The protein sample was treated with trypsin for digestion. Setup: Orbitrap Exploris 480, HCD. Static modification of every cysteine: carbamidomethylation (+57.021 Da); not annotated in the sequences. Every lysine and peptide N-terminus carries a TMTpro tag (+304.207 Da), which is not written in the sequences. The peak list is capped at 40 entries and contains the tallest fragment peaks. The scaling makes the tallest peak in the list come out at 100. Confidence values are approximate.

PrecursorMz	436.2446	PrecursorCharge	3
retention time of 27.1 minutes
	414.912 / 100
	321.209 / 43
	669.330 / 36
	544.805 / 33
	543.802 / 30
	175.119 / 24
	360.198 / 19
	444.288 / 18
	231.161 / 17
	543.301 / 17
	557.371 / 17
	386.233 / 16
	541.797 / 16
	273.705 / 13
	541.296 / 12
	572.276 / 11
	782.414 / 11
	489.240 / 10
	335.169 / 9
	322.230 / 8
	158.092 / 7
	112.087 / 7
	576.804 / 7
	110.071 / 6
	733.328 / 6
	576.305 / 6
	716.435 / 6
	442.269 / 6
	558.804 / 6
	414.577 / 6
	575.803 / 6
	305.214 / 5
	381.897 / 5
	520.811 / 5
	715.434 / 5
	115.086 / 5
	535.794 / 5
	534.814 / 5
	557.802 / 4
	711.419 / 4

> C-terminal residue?
Arginine (R)

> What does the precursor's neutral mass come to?
Applying (m/z − 1.00728) × 3 yields 1305.712 Da.

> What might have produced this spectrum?
RIPM[Oxidation]EGQR (confidence 99%)

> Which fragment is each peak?
175.119: y1+, 360.198: y3+, 489.240: y4+, 733.328: y6+, 231.161: b1++, 158.092: y1-NH3+, 572.276: y5-CH4SO+, 669.330: y6-CH4SO+, 782.414: y7-CH4SO+, 557.371: b2-NH3+, 557.802: b7-H2O++, 414.912: precursor-CH4SO+++, 112.087: imm. R-NH3, 305.214: whole tag

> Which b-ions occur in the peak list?
b1.

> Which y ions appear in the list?
y1, y3, y4 and y6.

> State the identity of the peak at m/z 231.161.
The ion b1++ gives the peak at m/z 231.161; it corresponds to the first residue (R), charge 2+.

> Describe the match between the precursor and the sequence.
By calculation the m/z is 436.2455, which means an error of -2.2 ppm.